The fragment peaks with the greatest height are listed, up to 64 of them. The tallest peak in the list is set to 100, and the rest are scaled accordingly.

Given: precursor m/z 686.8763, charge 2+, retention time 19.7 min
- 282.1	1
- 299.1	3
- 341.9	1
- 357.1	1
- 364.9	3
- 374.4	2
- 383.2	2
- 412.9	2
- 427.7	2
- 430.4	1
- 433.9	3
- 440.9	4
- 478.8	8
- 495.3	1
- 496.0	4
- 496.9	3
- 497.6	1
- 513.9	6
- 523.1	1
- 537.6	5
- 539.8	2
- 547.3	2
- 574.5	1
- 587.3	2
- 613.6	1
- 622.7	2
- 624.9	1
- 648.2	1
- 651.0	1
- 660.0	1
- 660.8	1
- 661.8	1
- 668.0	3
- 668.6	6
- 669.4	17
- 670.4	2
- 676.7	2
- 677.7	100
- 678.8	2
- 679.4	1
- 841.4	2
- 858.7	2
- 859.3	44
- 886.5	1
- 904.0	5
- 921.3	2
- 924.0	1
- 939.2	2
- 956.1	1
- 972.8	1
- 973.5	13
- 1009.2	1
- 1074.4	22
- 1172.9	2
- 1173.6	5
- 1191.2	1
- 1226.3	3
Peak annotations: 299.1 [b3], 383.2 [b4-17], 433.9 [y4], 496.0 [b5-18], 513.9 [b5], 537.6 [y10^2+], 587.3 [y11^2+], 677.7 [parent-18^2+], 841.4 [y8-18], 859.3 [y8], 921.3 [b9-18], 973.5 [y9], 1074.4 [y10], 1173.6 [y11]
ID: QAVTNPNTISSIK
Confidence: high, 99%
Theoretical neutral mass: 1371.7358 Da
Mass error: +1.6 ppm
Cleavages seen: 5 of 12
Observed mass: 1371.738 Da

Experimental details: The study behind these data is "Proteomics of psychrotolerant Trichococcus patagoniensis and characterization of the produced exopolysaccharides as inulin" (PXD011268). Species sampled: Trichococcus patagoniensis. Experimental condition: strain: DSM 18806T; material: cells; treatment: growth at 30 °C; extract: French press lysate, in-gel tryptic digest; fraction: gel slice b. Digest: trypsin. Fragmentation was carried out by CID, with LTQ Orbitrap as the instrument. Low-resolution MS/MS; allow 0.5 m/z on fragment masses.